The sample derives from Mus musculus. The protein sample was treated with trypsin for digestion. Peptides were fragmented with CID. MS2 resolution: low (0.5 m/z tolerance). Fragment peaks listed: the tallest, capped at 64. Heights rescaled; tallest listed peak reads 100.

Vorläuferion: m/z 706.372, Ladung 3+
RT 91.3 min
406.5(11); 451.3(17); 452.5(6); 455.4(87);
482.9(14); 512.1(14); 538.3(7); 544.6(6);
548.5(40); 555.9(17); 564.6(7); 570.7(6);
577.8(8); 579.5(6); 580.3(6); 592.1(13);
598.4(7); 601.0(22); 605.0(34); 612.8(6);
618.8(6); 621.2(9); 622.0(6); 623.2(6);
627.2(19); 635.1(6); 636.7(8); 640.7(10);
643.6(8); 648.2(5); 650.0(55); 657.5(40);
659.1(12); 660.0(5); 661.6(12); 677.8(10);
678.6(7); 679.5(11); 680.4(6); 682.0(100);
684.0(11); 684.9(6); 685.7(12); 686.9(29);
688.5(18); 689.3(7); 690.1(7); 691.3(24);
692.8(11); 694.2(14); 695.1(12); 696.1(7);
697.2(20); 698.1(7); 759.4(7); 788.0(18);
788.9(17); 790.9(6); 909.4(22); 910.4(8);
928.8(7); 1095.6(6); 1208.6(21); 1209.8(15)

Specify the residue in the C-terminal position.
Lysine (K).

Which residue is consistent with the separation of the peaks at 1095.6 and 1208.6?
The step is 113.0; leucine or isoleucine (L/I) has residue mass 113.1 and matches it.

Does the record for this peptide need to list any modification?
Yes, the peptide has a TMTpro tag on the N-terminus, phosphorylation on S12 and a TMTpro tag on K14.

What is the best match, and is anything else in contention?
[+304.2071]-VGSGDMLMLPPS[+79.9663]PK[+304.2071]
Probability correct: 99%

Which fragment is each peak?
y1: 451.3
y1 iso1: 452.5
y5 2+: 455.4
b7 2+: 482.9
y6 2+: 512.1
y2 or b8 2+: 548.5
b9 2+: 605.0
y5: 909.4
y5 iso1: 910.4
b8: 1095.6
b9: 1208.6
b9 iso1: 1209.8

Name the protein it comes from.
Brefeldin A-inhibited guanine nucleotide-exchange protein 3 (Arfgef3, Q3UGY8), residues 1973 to 1986.

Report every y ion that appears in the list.
y1, y5 and y6.

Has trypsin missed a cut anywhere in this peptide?
No missed sites.

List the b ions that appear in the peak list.
b7, b8 and b9.